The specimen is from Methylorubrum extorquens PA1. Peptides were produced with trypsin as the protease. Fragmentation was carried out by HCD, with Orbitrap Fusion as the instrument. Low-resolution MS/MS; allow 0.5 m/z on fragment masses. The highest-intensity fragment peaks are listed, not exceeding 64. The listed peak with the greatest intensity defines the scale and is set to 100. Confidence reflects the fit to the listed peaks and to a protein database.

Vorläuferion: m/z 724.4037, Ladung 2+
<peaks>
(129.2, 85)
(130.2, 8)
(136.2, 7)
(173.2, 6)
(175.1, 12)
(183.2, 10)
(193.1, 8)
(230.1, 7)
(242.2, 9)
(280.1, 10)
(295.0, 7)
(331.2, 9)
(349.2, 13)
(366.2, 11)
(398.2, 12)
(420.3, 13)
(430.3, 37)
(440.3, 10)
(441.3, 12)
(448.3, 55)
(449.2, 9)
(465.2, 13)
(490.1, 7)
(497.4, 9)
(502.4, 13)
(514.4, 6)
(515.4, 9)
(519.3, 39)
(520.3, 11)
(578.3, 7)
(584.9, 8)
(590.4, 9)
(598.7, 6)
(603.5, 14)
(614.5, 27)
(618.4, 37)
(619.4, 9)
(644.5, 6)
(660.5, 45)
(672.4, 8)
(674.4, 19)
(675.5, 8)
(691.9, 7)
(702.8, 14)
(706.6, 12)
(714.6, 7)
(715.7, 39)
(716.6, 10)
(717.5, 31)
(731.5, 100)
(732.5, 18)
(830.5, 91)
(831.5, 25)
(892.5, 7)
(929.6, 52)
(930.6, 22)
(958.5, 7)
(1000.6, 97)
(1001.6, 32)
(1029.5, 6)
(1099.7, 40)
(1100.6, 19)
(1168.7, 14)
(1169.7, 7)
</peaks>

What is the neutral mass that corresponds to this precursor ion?
Computed: 1446.793 Da. Method: (m/z − 1.00728) × 2.

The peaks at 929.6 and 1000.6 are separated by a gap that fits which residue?
The spacing comes out at 71.0. That corresponds to alanine (A), residue mass 71.0.

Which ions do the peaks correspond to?
175.1 -> y1 | 603.5 -> y6 | 674.4 -> y7 | 731.5 -> y8 | 366.2 -> y8²⁺ | 830.5 -> y9 | 929.6 -> y10 | 1000.6 -> y11 | 1099.7 -> y12 | 614.5 -> y13²⁺ | 349.2 -> b3 | 448.3 -> b4 | 519.3 -> b5 | 618.4 -> b6 | 717.5 -> b7 | 430.3 -> b4-H2O | 193.1 -> a2 | 420.3 -> a4 | 590.4 -> a6 | 331.2 -> b3-H2O or y3 | 502.4 -> y5 or b5-NH3 | 715.7 -> precursor-H2O²⁺ | 136.2 -> imm(Y) | 449.2 -> b4 iso1 | 520.3 -> b5 iso1 | 619.4 -> b6 iso1 | 675.5 -> y7 iso1 | 732.5 -> y8 iso1 | 831.5 -> y9 iso1 | 930.6 -> y10 iso1 | 1001.6 -> y11 iso1

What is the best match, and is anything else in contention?
GYKVAVVGATGNVGR
Probability correct: 0.99

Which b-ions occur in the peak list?
b3, b4, b5, b6 and b7.

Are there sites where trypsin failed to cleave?
Uncut after K3; total 1.